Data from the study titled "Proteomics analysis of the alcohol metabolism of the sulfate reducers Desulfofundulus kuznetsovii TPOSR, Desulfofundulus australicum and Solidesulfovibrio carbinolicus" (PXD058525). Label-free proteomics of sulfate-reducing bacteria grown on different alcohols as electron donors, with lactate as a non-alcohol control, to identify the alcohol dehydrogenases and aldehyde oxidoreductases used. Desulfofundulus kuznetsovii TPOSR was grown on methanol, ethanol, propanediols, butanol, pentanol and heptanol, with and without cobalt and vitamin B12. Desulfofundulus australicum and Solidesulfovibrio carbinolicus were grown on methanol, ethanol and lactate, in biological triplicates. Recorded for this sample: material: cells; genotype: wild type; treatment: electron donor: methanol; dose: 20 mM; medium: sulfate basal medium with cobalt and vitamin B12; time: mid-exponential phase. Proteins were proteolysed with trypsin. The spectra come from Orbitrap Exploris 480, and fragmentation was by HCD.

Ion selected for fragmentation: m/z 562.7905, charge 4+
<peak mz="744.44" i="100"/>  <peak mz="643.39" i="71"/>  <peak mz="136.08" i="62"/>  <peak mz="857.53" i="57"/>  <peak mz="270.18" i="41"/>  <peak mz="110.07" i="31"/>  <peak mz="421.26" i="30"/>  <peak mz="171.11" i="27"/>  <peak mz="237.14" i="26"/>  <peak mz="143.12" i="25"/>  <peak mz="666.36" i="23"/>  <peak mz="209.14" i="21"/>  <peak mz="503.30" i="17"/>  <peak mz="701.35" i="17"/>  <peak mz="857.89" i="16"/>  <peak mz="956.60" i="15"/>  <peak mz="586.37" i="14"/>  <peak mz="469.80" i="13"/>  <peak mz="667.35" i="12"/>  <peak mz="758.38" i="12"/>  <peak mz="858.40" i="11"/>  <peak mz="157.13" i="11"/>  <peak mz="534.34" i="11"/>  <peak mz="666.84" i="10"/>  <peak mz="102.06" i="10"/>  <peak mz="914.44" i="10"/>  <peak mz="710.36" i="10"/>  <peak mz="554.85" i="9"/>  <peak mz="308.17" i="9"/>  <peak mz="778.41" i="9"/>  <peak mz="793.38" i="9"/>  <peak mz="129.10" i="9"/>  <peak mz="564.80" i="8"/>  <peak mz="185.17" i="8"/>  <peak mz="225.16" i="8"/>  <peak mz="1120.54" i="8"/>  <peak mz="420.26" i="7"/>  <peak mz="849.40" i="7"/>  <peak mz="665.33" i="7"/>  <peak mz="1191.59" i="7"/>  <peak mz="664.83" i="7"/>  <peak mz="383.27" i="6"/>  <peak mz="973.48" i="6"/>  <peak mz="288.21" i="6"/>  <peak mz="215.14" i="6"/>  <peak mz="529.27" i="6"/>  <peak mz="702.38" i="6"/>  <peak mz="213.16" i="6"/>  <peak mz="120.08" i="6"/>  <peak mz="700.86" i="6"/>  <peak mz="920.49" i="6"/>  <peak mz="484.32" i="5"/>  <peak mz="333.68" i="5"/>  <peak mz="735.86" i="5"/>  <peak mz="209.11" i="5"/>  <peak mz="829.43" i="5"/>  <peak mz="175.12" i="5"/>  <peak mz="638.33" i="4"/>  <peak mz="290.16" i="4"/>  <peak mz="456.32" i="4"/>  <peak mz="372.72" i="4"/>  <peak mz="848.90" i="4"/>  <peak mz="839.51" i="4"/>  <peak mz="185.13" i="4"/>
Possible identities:
1) HVAIIEDAAHAFGSYYNNKK [confident]
Monoisotopic mass: 2247.1073 Da
Precursor error: +11.4 ppm
Intensity explained: 51%
Bond coverage: 15 of 19
Observed mass: 2247.133 Da
Marked peaks: {"503.30": "y(4)", "666.36": "y(5)", "333.68": "y(5)²⁺", "829.43": "y(6)", "973.48": "y(8)", "1120.54": "y(9)", "1191.59": "y(10)", "664.83": "y(11)²⁺", "735.86": "y(13)²⁺", "793.38": "y(14)²⁺", "914.44": "y(16)²⁺", "237.14": "b(2)", "308.17": "b(3)", "421.26": "b(4)", "534.34": "b(5)", "778.41": "b(7)", "920.49": "b(9)", "564.80": "b(11)²⁺", "638.33": "b(12)²⁺", "666.84": "b(13)²⁺", "710.36": "b(14)²⁺", "701.35": "b(19)³⁺", "129.10": "y(1)-H2O", "848.90": "y(15)-H2O²⁺", "290.16": "b(3)-H2O", "209.14": "a(2)", "143.12": "int(VA-CO)", "157.13": "int(AI-CO)", "171.11": "int(VA)", "185.13": "int(AI)", "209.11": "int(AH)", "102.06": "Imm-E", "110.07": "Imm-H", "120.08": "Imm-F", "136.08": "Imm-Y", "665.33": "y(11)²⁺ iso1", "849.40": "y(15)-H2O²⁺ iso1"}